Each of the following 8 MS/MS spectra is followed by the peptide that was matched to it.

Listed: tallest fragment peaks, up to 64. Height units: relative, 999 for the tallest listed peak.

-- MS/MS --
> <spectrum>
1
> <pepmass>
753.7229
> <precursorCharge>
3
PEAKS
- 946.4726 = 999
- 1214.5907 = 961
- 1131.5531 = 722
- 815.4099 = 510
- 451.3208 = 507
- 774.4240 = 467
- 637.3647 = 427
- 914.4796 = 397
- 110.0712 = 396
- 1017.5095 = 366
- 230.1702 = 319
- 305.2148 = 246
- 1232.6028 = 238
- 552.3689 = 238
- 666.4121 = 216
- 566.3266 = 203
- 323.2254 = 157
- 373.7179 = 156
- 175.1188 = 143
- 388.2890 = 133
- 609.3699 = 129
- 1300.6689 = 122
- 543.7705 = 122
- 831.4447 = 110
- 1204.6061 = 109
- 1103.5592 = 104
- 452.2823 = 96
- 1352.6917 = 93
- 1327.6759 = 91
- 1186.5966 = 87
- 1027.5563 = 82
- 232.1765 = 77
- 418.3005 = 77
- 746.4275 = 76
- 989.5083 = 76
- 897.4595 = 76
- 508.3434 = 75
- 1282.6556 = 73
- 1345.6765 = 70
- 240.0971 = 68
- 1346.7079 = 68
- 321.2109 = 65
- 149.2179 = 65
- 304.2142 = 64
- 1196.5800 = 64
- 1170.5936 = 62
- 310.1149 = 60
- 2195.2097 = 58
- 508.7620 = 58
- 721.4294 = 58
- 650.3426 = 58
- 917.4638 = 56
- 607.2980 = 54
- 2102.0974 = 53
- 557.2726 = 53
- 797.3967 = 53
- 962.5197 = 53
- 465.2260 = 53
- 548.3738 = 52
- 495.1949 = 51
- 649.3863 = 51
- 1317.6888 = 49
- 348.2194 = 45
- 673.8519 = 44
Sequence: [+304.2071]-FNAHGDANTIVC[+45.9877]NTK[+304.2071]
Confidence: probable
Identified fragments: 110.0712 -> imm. H; 305.2148 -> tag ion; 310.1149 -> internal HGD; 451.3208 -> y1; 452.2823 -> b1; 465.2260 -> b6-NH3++; 552.3689 -> y2; 557.2726 -> b8-H2O++; 566.3266 -> b2; 609.3699 -> a3; 637.3647 -> b3; 649.3863 -> y3-NH3; 666.4121 -> y3; 746.4275 -> a4; 774.4240 -> b4; 797.3967 -> y4-H2O; 815.4099 -> y4; 831.4447 -> b5; 897.4595 -> y5-NH3; 914.4796 -> y5; 946.4726 -> b6; 989.5083 -> a7; 1017.5095 -> b7; 1027.5563 -> y6; 1103.5592 -> a8; 1131.5531 -> b8; 1204.6061 -> a9; 1214.5907 -> b9-H2O; 1232.6028 -> b9; 1317.6888 -> a10; 1327.6759 -> b10-H2O; 1345.6765 -> b10

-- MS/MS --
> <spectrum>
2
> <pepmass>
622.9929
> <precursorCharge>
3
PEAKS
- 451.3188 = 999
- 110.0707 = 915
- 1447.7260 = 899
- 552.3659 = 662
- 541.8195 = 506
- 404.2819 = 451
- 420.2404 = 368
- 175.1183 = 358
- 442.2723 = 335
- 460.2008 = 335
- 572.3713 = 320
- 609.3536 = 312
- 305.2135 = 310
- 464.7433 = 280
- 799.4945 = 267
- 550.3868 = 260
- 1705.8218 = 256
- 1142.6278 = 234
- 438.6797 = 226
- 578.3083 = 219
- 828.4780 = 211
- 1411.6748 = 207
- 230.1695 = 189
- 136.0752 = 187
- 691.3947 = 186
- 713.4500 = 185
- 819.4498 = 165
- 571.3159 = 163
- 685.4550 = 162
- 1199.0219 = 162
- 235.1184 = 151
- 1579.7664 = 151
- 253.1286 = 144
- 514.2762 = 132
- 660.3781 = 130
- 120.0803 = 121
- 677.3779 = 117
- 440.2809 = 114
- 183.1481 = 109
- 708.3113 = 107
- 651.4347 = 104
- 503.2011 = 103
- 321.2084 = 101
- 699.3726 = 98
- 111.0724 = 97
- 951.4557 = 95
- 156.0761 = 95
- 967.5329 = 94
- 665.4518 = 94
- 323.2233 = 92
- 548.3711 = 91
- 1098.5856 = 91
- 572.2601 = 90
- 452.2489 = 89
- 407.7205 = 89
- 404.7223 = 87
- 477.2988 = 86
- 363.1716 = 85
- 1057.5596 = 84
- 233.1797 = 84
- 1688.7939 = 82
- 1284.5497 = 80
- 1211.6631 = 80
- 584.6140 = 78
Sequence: [+304.2071]-DC[+45.9877]RPGAGTVFGPALR
Confidence: probable
Identified fragments: 120.0803 -> imm. F; 175.1183 -> y1; 305.2135 -> tag ion; 363.1716 -> b3++; 420.2404 -> b1; 660.3781 -> y6; 708.3113 -> b3-NH3; 1142.6278 -> y12; 1411.6748 -> b11; 1447.7260 -> y14; 1579.7664 -> b13

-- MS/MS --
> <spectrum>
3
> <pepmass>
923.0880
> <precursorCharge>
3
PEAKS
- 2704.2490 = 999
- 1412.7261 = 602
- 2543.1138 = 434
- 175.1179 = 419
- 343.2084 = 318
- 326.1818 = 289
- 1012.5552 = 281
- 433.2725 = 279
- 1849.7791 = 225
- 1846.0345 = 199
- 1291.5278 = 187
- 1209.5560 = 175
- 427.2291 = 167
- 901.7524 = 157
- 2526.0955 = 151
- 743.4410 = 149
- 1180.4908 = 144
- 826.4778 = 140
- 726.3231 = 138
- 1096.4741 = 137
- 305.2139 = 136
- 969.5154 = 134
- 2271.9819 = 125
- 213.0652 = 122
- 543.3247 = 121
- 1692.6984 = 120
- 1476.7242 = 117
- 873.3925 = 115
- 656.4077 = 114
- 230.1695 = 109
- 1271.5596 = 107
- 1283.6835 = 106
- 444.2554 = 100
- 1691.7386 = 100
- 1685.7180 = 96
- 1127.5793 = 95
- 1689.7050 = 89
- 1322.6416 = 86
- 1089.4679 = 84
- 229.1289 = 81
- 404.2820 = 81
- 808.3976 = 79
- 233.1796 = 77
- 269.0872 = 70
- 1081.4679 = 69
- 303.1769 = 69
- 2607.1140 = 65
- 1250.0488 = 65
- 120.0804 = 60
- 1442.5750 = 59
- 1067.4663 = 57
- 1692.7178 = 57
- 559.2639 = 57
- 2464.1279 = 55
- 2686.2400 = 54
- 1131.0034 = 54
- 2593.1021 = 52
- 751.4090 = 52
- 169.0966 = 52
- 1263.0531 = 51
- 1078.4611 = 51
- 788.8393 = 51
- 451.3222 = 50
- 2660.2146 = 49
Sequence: [+304.2071]-QC[+45.9877]SGFSESDERDWM[+15.9949]SIVTPAR
Confidence: probable
Identified fragments: 120.0804 -> imm. F; 175.1179 -> y1; 229.1289 -> y2-NH3; 305.2139 -> tag ion; 326.1818 -> y3-NH3; 343.2084 -> y3; 427.2291 -> y4-NH3; 433.2725 -> b1; 444.2554 -> y4; 543.3247 -> y5; 656.4077 -> y6; 726.3231 -> b4; 743.4410 -> y7; 788.8393 -> b11++; 826.4778 -> y8-CH4SO; 873.3925 -> b5; 901.7524 -> p-CH4SO+++; 1012.5552 -> y9-CH4SO; 1089.4679 -> b7; 1127.5793 -> y10-CH4SO; 1283.6835 -> y11-CH4SO; 1291.5278 -> b9; 1412.7261 -> y12-CH4SO; 1476.7242 -> y12

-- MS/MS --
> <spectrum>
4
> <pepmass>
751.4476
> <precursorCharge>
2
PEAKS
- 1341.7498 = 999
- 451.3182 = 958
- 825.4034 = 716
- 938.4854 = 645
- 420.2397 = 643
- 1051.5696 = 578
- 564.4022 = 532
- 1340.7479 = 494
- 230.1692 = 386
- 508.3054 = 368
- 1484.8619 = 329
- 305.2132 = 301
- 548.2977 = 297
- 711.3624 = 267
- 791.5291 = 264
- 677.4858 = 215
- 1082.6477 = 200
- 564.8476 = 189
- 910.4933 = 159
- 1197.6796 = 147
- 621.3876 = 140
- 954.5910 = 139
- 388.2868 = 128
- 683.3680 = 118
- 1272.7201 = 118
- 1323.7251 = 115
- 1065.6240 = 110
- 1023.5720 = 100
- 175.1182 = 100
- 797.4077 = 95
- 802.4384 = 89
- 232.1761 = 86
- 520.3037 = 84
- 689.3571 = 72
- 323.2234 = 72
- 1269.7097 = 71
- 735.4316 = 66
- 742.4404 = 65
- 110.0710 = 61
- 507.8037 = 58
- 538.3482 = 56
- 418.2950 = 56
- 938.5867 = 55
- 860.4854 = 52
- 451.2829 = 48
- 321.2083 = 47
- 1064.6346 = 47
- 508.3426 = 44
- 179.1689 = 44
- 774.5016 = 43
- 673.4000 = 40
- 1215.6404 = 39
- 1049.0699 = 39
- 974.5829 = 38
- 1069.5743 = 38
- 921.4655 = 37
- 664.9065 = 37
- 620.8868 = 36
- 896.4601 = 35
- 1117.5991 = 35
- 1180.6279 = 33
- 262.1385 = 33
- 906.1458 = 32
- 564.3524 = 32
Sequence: (tmtpro)-DQYNLLK(tmtpro)
Confidence: confident
Identified fragments: 305.2132 -> tag ion; 420.2397 -> b1; 451.3182 -> y1; 520.3037 -> a2; 548.2977 -> b2; 564.4022 -> y2; 677.4858 -> y3; 683.3680 -> a3; 711.3624 -> b3; 742.4404 -> p-H2O++; 774.5016 -> y4-NH3; 791.5291 -> y4; 797.4077 -> a4; 825.4034 -> b4; 910.4933 -> a5; 921.4655 -> b5-NH3; 938.4854 -> b5; 954.5910 -> y5; 1023.5720 -> a6; 1051.5696 -> b6; 1065.6240 -> y6-NH3; 1082.6477 -> y6

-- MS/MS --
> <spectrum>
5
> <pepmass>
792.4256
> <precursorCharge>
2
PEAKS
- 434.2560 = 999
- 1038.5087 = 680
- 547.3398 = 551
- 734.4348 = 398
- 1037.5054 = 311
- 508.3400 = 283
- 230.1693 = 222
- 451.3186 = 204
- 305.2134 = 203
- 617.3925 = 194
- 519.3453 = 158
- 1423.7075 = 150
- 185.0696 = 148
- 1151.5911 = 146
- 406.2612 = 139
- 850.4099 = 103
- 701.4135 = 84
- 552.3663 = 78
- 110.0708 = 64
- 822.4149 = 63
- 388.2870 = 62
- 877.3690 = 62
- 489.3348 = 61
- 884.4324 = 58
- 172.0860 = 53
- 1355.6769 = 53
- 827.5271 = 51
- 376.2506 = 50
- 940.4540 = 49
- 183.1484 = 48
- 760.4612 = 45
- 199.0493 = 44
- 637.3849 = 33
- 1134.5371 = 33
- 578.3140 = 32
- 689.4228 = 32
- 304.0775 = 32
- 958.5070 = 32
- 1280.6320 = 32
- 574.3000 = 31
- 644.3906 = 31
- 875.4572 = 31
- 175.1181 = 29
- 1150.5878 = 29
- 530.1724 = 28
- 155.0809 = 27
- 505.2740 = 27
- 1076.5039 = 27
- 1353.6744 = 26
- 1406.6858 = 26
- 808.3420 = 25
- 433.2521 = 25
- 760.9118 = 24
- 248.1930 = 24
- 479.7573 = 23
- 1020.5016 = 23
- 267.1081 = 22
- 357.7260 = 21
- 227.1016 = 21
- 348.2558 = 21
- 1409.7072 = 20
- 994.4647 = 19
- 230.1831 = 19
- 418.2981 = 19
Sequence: [+304.2071]-ELPGC[+45.9877]PEGK[+304.2071]
Confidence: probable
Identified fragments: 155.0809 -> internal PG; 227.1016 -> internal PE; 304.0775 -> internal PGC[+45.9877]; 305.2134 -> tag ion; 406.2612 -> a1; 434.2560 -> b1; 451.3186 -> y1; 508.3400 -> y2; 519.3453 -> a2; 530.1724 -> internal PGC[+45.9877]PE; 547.3398 -> b2; 637.3849 -> y3; 644.3906 -> b3; 701.4135 -> b4; 734.4348 -> y4; 822.4149 -> a5; 850.4099 -> b5; 940.4540 -> y6; 1037.5054 -> y7; 1076.5039 -> b7; 1150.5878 -> y8

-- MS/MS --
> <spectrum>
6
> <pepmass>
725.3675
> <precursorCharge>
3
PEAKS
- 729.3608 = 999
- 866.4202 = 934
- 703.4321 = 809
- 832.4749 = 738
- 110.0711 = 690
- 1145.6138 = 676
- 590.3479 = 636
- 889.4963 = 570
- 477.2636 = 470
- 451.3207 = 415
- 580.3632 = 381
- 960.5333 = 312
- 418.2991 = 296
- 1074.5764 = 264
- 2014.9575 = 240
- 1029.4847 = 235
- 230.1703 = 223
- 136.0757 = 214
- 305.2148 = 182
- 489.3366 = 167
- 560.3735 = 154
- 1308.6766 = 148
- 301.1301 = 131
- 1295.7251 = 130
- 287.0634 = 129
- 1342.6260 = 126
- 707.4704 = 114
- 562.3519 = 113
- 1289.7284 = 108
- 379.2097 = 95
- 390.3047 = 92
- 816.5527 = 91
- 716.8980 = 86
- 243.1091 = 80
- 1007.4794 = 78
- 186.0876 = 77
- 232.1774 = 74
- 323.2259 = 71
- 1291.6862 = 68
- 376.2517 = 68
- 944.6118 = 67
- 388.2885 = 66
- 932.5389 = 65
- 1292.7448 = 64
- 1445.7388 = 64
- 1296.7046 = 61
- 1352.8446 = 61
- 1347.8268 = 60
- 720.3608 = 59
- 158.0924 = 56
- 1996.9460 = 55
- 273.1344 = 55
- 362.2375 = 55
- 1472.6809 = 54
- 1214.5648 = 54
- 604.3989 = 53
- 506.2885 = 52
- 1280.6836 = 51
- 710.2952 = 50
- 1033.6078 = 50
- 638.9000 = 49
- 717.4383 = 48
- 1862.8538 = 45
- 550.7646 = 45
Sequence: [+304.2071]-GDLLEGANAYHC[+45.9877]EK[+304.2071]
Confidence: probable
Identified fragments: 110.0711 -> imm. H; 136.0757 -> imm. Y; 158.0924 -> internal AN-CO; 186.0876 -> internal AN; 243.1091 -> internal GAN; 273.1344 -> internal YH-CO; 287.0634 -> internal HC[+45.9877]; 301.1301 -> internal YH; 305.2148 -> tag ion; 362.2375 -> b1; 451.3207 -> y1; 477.2636 -> b2; 550.7646 -> y6++; 562.3519 -> a3; 580.3632 -> y2; 590.3479 -> b3; 703.4321 -> b4; 729.3608 -> y3; 832.4749 -> b5; 866.4202 -> y4; 889.4963 -> b6; 932.5389 -> a7; 960.5333 -> b7; 1029.4847 -> y5; 1074.5764 -> b8; 1145.6138 -> b9; 1214.5648 -> y7; 1280.6836 -> a10; 1308.6766 -> b10; 1342.6260 -> y9; 1445.7388 -> b11

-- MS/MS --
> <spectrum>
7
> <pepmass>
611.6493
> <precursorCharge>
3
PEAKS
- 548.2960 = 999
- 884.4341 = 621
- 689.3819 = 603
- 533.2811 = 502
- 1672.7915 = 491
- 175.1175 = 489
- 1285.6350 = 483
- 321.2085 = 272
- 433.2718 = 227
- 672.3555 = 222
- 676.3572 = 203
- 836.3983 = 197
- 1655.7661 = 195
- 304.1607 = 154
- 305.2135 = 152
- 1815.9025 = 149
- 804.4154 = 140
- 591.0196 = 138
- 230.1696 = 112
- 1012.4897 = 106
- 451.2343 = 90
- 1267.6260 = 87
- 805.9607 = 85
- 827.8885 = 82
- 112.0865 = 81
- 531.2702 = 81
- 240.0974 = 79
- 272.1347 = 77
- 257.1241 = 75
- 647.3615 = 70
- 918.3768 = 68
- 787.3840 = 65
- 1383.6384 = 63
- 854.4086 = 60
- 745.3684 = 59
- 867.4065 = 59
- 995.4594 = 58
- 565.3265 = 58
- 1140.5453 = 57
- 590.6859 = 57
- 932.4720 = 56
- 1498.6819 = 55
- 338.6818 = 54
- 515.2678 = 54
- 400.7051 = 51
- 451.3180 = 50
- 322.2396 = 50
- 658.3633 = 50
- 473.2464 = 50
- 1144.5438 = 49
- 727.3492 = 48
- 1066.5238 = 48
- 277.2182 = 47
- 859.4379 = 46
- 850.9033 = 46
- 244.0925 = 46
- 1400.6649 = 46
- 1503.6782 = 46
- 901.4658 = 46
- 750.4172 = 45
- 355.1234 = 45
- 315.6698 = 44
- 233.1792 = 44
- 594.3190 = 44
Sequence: (tmtpro)-QDQQQPDRPFNR
Confidence: confident
Identified fragments: 112.0865 -> imm. R-NH3; 175.1175 -> y1; 244.0925 -> internal DQ; 257.1241 -> internal QQ; 272.1347 -> y2-NH3; 305.2135 -> tag ion; 433.2718 -> b1; 451.2343 -> y7++; 515.2678 -> y8++; 531.2702 -> b2-NH3; 533.2811 -> y4; 548.2960 -> b2; 672.3555 -> y5-NH3; 676.3572 -> b3; 689.3819 -> y5; 727.3492 -> internal PDRPFN; 787.3840 -> b4-NH3; 804.4154 -> b4; 884.4341 -> y7-NH3; 901.4658 -> y7; 932.4720 -> b5; 1012.4897 -> b6-NH3; 1140.5453 -> y9-NH3; 1144.5438 -> b7; 1267.6260 -> y10-H2O; 1285.6350 -> y10; 1383.6384 -> y11-NH3; 1400.6649 -> y11

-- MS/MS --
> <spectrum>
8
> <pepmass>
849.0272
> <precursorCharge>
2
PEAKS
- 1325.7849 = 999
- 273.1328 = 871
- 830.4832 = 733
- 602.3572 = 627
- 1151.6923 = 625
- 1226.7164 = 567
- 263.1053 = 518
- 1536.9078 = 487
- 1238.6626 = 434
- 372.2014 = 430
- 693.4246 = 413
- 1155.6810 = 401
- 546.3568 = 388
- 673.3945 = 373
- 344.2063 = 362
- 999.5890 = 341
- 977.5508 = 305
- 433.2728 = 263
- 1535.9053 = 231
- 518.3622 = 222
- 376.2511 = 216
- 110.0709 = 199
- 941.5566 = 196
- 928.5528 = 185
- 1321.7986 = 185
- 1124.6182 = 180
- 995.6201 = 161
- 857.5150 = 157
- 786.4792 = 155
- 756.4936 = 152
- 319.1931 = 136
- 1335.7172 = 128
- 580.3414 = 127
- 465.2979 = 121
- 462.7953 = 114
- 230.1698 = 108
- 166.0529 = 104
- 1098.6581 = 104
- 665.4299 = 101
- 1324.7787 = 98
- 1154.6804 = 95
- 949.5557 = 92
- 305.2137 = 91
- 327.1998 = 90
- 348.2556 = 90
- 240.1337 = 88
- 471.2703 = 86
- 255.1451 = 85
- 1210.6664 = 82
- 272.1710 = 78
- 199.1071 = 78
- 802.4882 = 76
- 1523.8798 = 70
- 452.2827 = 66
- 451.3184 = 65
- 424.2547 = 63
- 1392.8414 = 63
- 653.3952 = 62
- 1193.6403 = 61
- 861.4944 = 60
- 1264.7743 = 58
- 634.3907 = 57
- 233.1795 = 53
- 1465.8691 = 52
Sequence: (tmtpro)-AGLPLPAALAFVPR
Confidence: probable
Identified fragments: 255.1451 -> y2-NH3; 272.1710 -> y2; 305.2137 -> tag ion; 348.2556 -> a1; 376.2511 -> b1; 433.2728 -> b2; 518.3622 -> a3; 546.3568 -> b3; 756.4936 -> b5; 941.5566 -> y9; 995.6201 -> b8; 1151.6923 -> y11; 1264.7743 -> y12; 1321.7986 -> y13

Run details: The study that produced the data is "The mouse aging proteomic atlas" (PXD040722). Sample organism: Mus musculus. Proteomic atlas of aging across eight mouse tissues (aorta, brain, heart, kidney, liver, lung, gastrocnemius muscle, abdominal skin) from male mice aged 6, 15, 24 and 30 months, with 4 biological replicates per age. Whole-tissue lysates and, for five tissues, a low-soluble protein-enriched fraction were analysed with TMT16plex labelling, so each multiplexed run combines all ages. The digest was prepared with trypsin. The instrument in this experiment was Orbitrap Fusion Lumos.